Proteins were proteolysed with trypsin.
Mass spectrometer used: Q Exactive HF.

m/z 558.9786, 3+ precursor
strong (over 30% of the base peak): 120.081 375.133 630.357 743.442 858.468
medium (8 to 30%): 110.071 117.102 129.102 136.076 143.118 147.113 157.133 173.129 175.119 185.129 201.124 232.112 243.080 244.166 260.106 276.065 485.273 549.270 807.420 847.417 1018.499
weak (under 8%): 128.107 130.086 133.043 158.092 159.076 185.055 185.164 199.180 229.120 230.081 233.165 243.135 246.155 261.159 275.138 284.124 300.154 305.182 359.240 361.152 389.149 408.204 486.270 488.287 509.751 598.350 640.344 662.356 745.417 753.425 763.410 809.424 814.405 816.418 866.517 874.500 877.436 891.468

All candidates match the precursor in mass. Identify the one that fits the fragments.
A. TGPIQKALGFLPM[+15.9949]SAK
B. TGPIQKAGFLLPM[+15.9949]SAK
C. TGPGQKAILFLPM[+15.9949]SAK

C

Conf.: near certain, 99%
Peaks accounted for:
mz,ion
120.081,Imm-F
549.270,y5+
129.102,y1-H2O+
485.273,y5-CH4SO+
201.124,y2-NH3+
147.113,y1+
753.425,b8+
662.356,y6+
809.424,y7+
640.344,b7+
130.086,y1-NH3+
866.517,b9+
159.076,b2+
305.182,y3+
275.138,y5++